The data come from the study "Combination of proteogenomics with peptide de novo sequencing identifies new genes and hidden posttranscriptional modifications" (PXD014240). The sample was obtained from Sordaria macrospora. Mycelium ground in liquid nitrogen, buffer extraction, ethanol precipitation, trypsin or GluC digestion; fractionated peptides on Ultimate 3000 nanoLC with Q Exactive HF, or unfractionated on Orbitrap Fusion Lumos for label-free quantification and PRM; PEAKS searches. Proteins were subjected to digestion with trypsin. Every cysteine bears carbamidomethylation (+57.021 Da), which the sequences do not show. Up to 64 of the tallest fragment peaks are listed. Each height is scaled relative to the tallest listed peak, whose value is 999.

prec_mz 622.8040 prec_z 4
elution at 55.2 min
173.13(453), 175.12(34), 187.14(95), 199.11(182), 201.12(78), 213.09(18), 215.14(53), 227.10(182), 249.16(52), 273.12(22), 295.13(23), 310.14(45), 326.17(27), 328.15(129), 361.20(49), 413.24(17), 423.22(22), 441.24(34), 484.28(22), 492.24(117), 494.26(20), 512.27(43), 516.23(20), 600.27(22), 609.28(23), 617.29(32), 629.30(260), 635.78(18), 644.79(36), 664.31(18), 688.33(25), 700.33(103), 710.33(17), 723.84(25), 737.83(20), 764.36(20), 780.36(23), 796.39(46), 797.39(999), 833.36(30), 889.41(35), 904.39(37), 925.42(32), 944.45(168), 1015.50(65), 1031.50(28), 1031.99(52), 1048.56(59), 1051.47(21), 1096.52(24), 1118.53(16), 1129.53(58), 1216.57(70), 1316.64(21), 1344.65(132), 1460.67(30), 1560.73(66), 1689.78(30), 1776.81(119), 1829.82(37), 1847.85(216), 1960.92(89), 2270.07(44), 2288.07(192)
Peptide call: SLPETLASETDKSNAFPAHMWR [0.99]
Theoretical neutral mass: 2487.1853 Da | Error: +0.7 ppm | Share of listed intensity explained: 80% | Cleavages seen: 17 of 21 | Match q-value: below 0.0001 | From protein: Isovaleryl-CoA dehydrogenase (SMACR_05027, A0A8S9A244) | Observed mass: 2487.187 Da | Order not shown by the fragments: S1-L2, P3-E4, T10-K12
Annotated peaks:
175.12,y1
361.20,y2
492.24,y3
629.30,y4
700.33,y5
797.39,y6
944.45,y7
1015.50,y8
1129.53,y9
1216.57,y10
1560.73,y13
1689.78,y14
1776.81,y15
1847.85,y16
1960.92,y17
1031.50,y18++
2288.07,y20
201.12,b2
780.36,y6-NH3
600.27,y10-NH3++
2270.07,y20-H2O
764.36,b15-NH3++
173.13,a2
187.14,int. TL-CO
199.11,int. PE-CO
215.14,int. TL
227.10,int. PE
273.12,int. SNA
310.14,int. PET-H2O
328.15,int. PET
441.24,int. LPET
512.27,int. PETLA